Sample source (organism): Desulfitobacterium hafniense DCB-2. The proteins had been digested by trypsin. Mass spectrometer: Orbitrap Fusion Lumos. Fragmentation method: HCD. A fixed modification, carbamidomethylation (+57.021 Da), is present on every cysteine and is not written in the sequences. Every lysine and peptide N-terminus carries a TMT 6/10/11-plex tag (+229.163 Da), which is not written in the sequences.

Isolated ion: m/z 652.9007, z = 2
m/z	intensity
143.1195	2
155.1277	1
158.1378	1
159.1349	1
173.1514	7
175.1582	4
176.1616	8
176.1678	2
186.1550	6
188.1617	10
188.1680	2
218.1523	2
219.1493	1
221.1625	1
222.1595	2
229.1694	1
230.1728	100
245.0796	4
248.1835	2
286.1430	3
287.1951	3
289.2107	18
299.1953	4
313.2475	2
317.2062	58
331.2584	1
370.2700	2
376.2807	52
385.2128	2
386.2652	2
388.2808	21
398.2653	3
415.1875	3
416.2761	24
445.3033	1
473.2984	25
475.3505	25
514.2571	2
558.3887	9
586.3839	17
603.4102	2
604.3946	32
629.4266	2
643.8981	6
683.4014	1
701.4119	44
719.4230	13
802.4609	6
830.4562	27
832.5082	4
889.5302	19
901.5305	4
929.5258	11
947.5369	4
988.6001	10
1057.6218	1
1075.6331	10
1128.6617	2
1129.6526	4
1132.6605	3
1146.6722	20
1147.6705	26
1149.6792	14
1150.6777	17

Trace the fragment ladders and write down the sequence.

The precursor's neutral mass is 1303.787 Da, given m/z 652.9007 and charge 2+.

y ladder from the C-terminus, baseline water + proton = 19.018:
y1 376.2807: +357.2629 = K(+229.16)
y2 475.3505: +99.0698 = V
y3 604.3946: +129.0441 = E
y4 719.4230: +115.0284 = D
y5 832.5082: +113.0852 = L/I
y6 889.5302: +57.0220 = G
y7 988.6001: +99.0699 = V
Subtract the last y ion from the whole peptide (MH+): 316.19 = S with the terminal +229.16

b ladder, starting at 1.007 for a proton, read from the N-terminus:
b1 317.2062: +316.1989 = S with the terminal +229.16
b2 416.2761: +99.0699 = V
b3 473.2984: +57.0223 = G
b4 586.3839: +113.0855 = L/I
b5 701.4119: +115.0280 = D
b6 830.4562: +129.0443 = E
b7 929.5258: +99.0696 = V
Final b -> MH+ less water: 357.26 = K(+229.16)

Calculated mass 1303.775 Da; matched peptide SVGLDEVK. These steps cannot tell L from I.

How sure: 99%
Annotated peaks: whole tag 230.1728, DE internal 245.0796, GLD internal 286.1430, a1 289.2107, b1 317.2062, y1 376.2807, VGLD internal 385.2128, a2 388.2808, b2-H2O 398.2653, GLDE internal 415.1875, b2 416.2761, a3 445.3033, b3 473.2984, y2 475.3505, a4 558.3887, b4 586.3839, y3 604.3946, precursor-H2O++ 643.8981, b5-H2O 683.4014, b5 701.4119, y4 719.4230, a6 802.4609, b6 830.4562, y5 832.5082, y6 889.5302, a7 901.5305, b7 929.5258, y7 988.6001